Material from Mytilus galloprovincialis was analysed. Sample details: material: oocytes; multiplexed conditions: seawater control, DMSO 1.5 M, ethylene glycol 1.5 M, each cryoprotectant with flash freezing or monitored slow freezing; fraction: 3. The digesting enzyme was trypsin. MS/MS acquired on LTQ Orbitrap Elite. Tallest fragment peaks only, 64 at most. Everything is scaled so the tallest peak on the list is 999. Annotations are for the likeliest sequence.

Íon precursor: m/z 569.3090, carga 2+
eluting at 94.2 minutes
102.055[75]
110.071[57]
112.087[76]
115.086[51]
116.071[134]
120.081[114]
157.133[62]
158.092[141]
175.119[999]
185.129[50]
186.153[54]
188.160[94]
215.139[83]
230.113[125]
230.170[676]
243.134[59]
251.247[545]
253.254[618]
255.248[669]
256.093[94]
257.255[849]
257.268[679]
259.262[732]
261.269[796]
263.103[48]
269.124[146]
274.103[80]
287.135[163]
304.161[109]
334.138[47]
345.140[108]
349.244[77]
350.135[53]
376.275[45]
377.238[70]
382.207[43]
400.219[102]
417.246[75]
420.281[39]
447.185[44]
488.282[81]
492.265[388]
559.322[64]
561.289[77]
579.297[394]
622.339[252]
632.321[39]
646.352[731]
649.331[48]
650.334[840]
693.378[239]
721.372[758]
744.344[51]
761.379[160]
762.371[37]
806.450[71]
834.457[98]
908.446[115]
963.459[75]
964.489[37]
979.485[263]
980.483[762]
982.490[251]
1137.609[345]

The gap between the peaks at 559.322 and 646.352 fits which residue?
Gap of 87.030 observed, consistent with residue mass 87.032 for serine (S).

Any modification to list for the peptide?
Yes, the following: a TMT 6/10/11-plex tag on the N-terminus.

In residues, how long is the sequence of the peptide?
8 residues.

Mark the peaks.
175.119 → y1
304.161 → y2
417.246 → y3
488.282 → y4
559.322 → y5
646.352 → y6
761.379 → y7
377.238 → b1
492.265 → b2
579.297 → b3
650.334 → b4
721.372 → b5
834.457 → b6
158.092 → y1-NH3
287.135 → y2-NH3
400.219 → y3-NH3
561.289 → b3-H2O
632.321 → b4-H2O
349.244 → a1
622.339 → a4
693.378 → a5
1137.609 → p
230.113 → internal SAA
256.093 → internal DSA-H2O
274.103 → internal DSA
345.140 → internal DSAA
102.055 → imm(E)
112.087 → imm(R-NH3)
120.081 → imm(F)
230.170 → tag ion

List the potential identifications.
(+229.16)-FDSAALER, 99%

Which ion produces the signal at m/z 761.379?
The m/z 761.379 peak is y7, meaning the last 7 residues (DSAALER), charge 1+.

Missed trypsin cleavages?
Missed cleavages: none.

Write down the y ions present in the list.
y1, y2, y3, y4, y5, y6 and y7.

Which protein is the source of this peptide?
ATPase family AAA domain-containing protein 3A/B (MGAL_10B032973, A0A8B6EWB3), residues 45 to 52.